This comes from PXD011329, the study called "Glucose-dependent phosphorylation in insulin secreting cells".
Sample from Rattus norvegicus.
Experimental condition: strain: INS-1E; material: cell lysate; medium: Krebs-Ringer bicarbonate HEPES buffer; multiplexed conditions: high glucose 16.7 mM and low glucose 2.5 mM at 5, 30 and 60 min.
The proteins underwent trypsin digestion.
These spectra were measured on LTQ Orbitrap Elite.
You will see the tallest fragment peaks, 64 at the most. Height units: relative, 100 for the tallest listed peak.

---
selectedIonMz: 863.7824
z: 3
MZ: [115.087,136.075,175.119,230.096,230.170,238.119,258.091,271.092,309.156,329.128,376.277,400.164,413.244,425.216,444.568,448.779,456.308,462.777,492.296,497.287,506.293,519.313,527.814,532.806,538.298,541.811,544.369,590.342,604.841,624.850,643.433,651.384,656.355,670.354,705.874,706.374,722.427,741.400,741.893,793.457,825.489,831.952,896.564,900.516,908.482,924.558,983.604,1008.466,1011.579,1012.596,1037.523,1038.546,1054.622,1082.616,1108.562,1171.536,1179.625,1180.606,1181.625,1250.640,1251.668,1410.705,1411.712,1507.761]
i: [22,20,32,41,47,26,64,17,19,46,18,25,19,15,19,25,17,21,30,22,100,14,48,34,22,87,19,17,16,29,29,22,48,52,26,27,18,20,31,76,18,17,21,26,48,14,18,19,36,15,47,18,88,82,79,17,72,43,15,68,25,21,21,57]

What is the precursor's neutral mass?
Using (m/z − 1.00728) × 3, the mass is 2588.325 Da.

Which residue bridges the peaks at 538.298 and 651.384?
A gap of 113.086 fits leucine or isoleucine (L/I), residue mass 113.084.

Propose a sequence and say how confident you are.
(tmt)-ERPAAAVSAPC(cam)AAAEDAAILYSR - 99%

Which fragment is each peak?
y1 175.119; y3 425.216; y4 538.298; y5 651.384; y6 722.427; y7 793.457; y8 908.482; y9 1037.523; y10 1108.562; y12 1250.640; b6 825.489; b6++ 413.244; b7 924.558; b7++ 462.777; b8 1011.579; b8++ 506.293; b9 1082.616; b9++ 541.811; b10++ 590.342; b11++ 670.354; b12++ 705.874; b13++ 741.400; b8-H2O++ 497.287; b9-H2O++ 532.806; a9 1054.622; internal PC(cam)-CO 230.096; internal PC(cam) 258.091; internal APC(cam) 329.128; internal APC(cam)A 400.164; imm. Y 136.075; intact tag 230.170; b12++ 13C 706.374